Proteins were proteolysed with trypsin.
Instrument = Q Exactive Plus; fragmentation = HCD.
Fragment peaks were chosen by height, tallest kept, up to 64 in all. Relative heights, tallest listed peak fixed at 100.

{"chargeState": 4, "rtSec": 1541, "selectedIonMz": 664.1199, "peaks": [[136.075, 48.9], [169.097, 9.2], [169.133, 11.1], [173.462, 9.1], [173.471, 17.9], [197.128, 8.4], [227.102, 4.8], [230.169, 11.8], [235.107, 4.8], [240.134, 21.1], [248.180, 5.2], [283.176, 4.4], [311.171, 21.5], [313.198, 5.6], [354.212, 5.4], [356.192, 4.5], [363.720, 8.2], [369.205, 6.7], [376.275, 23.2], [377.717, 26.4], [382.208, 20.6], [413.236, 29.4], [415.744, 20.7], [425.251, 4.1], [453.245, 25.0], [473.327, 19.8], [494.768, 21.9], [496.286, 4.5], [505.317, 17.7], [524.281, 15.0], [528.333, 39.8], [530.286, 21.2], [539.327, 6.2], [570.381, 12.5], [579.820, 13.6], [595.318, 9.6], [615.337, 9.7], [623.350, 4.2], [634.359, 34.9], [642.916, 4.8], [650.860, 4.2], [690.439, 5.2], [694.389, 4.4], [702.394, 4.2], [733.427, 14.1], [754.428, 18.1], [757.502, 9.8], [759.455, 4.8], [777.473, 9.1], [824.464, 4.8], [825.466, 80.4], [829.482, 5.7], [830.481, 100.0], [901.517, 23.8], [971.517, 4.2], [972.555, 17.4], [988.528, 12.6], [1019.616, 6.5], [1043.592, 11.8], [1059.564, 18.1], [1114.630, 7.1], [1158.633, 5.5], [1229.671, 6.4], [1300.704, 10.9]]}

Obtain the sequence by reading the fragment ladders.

Charge 4+ and m/z 664.1199 put the neutral mass of the precursor at 2652.450 Da.

y series, read from the C-terminus, starting from water plus a proton (19.018):
y1 376.275: +357.257 = K(+229.16)
y2 505.317: +129.042 = E
y3 634.359: +129.042 = E
y4 733.427: +99.068 = V
y5 830.481: +97.054 = P
y6 901.517: +71.036 = A
y7 972.555: +71.038 = A
y8 1043.592: +71.037 = A
y9 1114.630: +71.038 = A
The gap from the last y ion to the whole peptide (MH+) is 1538.83, which corresponds to residues not identified by this step

b ladder (N-terminus first), start = proton (1.007):
b ion 528.333: +527.326 = residues not identified by this step
b ion 754.428: +226.095 = a gap (could be E + P, in either order)
b ion 825.466: +71.038 = A
b ion 988.528: +163.062 = Y
b ion 1059.564: +71.036 = A
b ion 1158.633: +99.069 = V
b ion 1229.671: +71.038 = A
b ion 1300.704: +71.033 = A

Across the two ladders, b 1300.704 to the complement of y 1114.630: 239.13 = residues not identified by this step

Reading, N- to C-terminus: (527.326 Da)(226.095 Da)AYAVAA(239.13 Da)AAAAPVEEK(tmt) (unresolved stretches are given as masses).

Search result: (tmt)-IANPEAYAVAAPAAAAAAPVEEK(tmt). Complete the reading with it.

527.326 Da is (tmt)-IAN, whose residues add up to 527.327.
226.095 Da is PE, whose residues add up to 226.095.
239.13 Da is PAA, whose residues add up to 239.127.
Its calculated mass is 2652.453 Da, and the precursor gives 2652.450.

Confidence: 0.99
Peak identities: 136.08: imm. Y; 169.10: int AP; 169.13: int PV-CO; 197.13: int PV; 227.10: int PE; 230.17: cleaved tag; 235.11: int AY; 240.13: int AAP; 311.17: int AAPA; 376.28: y1; 382.21: int PAAAA; 415.74: y5 2+; 453.25: int PAAAAA; 505.32: y2; 528.33: b3; 634.36: y3; 733.43: y4; 754.43: b5; 824.46: y16-H2O 2+; 825.47: b6; 830.48: y5; 901.52: y6; 972.56: y7; 988.53: b7; 1043.59: y8; 1059.56: b8; 1114.63: y9; 1158.63: b9; 1229.67: b10; 1300.70: b11